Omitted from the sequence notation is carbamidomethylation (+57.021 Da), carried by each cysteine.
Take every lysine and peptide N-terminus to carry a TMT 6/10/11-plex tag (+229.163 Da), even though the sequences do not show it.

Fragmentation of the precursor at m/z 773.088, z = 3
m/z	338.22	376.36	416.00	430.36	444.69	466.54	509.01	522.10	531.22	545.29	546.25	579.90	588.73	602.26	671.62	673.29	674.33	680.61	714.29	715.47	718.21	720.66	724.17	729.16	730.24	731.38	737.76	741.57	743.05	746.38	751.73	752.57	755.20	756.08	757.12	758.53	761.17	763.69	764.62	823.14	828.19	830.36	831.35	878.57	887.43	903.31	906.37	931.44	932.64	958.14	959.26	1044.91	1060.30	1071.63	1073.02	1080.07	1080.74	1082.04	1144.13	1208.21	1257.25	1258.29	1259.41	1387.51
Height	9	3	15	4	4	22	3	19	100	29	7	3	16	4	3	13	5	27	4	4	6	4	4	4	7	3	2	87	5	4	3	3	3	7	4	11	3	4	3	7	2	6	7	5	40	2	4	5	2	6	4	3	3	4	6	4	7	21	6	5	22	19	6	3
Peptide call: AEDGATPSPSN[+0.9840]ETPKK
Probability correct: 95%
Formula: C91[13C]12H168N21[15N]3O35; From protein: Myristoylated alanine-rich C-kinase substrate (MARCKS, P29966); Location: 138-153; Protein's organism: Homo sapiens; Precursor neutral mass: 2316.242 Da; Order not fixed by the main ion series: A1-D3, T6-S8, P9-S10, P14-K15
Fragment annotation:
376.36: y1
830.36: y3
416.00: y3^2
931.44: y4
466.54: y4^2
531.22: y5^2
588.73: y6^2
680.61: y8^2
823.14: y11^2
887.43: y13^2
545.29: b3
602.26: b4
673.29: b5
1257.25: b11
546.25: b3 13C
674.33: b5 13C
932.64: y4 13C
1258.29: b11 13C

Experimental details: Source organism: Homo sapiens. Experimental condition: run type: fraction series; material: hiPSC-derived pancreatic endocrine cells and adult pancreatic islets (mixed in TMT pool); extract: basic pH reversed-phase peptide fraction. The digestion used trypsin. Recorded with CID fragmentation (instrument: Orbitrap Fusion). Fragment masses are of low resolution, good to about 0.5 m/z.